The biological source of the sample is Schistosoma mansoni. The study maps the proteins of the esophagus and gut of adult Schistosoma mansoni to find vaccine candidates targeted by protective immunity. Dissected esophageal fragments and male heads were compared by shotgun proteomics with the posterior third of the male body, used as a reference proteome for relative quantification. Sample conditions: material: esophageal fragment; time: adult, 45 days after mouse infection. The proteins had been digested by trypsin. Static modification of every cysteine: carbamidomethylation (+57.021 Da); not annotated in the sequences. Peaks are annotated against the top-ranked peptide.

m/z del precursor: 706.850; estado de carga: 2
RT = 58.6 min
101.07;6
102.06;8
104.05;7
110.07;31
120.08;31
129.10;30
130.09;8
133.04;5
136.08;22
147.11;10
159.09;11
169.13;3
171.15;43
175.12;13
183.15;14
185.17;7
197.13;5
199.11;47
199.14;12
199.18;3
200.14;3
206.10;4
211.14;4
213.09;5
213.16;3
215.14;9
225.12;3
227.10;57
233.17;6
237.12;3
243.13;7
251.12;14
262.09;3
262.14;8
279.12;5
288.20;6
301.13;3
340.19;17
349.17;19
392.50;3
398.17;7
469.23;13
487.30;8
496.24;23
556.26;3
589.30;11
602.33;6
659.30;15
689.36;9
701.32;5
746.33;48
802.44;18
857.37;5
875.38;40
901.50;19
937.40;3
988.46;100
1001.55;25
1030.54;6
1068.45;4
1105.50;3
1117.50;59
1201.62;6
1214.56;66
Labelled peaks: 102.06 Imm-E, 120.08 Imm-F, 129.10 y1-H2O, 130.09 y1-NH3, 136.08 Imm-Y, 147.11 y1, 169.13 VP-CO internal, 171.15 a2, 197.13 VP internal, 199.11 PE-CO internal, 199.14 b2, 215.14 EL-CO internal, 225.12 EL-H2O internal, 227.10 PE internal, 243.13 EL internal, 262.14 y2, 340.19 PEL internal, 349.17 y3, 398.17 SYF internal, 469.23 PELE internal, 496.24 y4, 556.26 PELES internal, 659.30 y5, 746.33 y6, 857.37 y7-H2O, 875.38 y7, 988.46 y8, 1117.50 y9, 1214.56 y10
Candidate: VVPELESYFSDK - 0.99
Modified residues: none; Theoretical neutral mass: 1411.6871 Da; Explained intensity: 72%; Source protein: SmIrV1 protein (Q04702); Protein's organism: Schistosoma mansoni; Order not fixed by the main ion series: none